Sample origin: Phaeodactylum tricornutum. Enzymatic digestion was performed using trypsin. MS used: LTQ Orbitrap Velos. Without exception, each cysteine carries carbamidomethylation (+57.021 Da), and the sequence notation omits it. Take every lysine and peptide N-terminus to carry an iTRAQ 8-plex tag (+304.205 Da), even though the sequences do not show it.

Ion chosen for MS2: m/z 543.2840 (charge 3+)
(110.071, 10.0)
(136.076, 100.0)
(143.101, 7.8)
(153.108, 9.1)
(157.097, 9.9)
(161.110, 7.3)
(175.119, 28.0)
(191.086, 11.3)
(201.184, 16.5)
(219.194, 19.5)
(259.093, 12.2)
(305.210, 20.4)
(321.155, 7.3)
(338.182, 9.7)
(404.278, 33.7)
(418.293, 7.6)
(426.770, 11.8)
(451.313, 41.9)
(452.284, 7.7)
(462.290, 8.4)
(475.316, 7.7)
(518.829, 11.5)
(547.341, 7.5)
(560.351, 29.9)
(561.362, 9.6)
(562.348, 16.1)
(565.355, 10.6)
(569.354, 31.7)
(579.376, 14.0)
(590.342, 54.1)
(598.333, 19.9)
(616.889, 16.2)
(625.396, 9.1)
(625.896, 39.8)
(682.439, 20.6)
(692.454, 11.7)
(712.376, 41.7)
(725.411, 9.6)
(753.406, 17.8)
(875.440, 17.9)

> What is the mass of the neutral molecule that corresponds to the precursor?
Using (m/z − 1.00728) × 3, the mass is 1626.830 Da.

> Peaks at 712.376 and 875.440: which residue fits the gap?
They sit 163.064 apart, and that matches tyrosine (Y) (residue mass 163.063).

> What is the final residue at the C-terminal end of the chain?
R (arginine).

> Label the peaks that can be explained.
136.076 imm. Y
175.119 y1
305.210 intact tag
321.155 y2-NH3
338.182 y2
404.278 b1
475.316 b2
562.348 a3
590.342 b3
598.333 y4
712.376 y5
725.411 a4
753.406 b4
875.440 y6

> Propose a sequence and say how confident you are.
VADYYNFLYR (prob. 99%)

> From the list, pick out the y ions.
y1, y2, y4, y5 and y6.

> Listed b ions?
b1, b2, b3 and b4.